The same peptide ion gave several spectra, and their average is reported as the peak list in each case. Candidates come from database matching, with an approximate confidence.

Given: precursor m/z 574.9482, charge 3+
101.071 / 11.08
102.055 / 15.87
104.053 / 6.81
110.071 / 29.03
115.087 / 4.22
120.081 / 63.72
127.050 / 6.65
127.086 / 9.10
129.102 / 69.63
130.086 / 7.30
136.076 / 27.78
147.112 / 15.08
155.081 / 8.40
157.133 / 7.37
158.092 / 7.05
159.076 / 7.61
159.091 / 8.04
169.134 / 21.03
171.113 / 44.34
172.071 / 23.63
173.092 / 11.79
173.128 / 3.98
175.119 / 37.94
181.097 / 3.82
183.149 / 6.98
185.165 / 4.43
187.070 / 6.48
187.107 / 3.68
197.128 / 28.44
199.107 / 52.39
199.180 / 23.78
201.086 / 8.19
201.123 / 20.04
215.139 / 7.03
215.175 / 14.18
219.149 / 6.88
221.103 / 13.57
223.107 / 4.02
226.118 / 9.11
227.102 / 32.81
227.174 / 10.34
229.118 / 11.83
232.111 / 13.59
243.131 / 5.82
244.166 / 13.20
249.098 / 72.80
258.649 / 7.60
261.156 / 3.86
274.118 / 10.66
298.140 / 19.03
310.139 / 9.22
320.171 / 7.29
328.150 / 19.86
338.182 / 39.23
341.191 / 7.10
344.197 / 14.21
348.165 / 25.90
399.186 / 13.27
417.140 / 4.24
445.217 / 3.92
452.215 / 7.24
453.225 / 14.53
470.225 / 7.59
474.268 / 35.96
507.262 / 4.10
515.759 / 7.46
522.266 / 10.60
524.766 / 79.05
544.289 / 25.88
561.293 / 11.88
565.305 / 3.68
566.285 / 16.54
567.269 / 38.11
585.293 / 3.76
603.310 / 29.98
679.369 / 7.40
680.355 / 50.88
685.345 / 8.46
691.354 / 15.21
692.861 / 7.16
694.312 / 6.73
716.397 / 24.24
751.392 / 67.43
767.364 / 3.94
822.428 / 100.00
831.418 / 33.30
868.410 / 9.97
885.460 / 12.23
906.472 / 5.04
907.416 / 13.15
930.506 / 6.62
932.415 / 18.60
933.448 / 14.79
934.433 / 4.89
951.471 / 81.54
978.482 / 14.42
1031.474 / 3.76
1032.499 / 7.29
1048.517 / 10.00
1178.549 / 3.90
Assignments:
175.119	y1 +R
453.225	y3 +FM
567.269	y4 +N
680.355	y5 +L
751.392	y6 +A
822.428	y7 +A
951.471	y8 +E
1048.517	y9 +P
524.766	y9++
158.092	y1-NH3
515.759	y9-H2O++
566.285	y10-H2O++
298.140	PEA internal
310.139	TPE-H2O internal
328.150	TPE internal
399.186	TPEA internal
101.071	immonium Q
102.055	immonium E
104.053	immonium M
120.081	immonium F
Possible peptides:
1. DQMAKTPEAALNFMR | secure, 99%
Modifications: none
Elemental formula: C73H119N21O23S2
Explained intensity: 37%
Protein's organism: Escherichia coli

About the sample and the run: The biological source of the sample is Escherichia coli. Fragmented using HCD.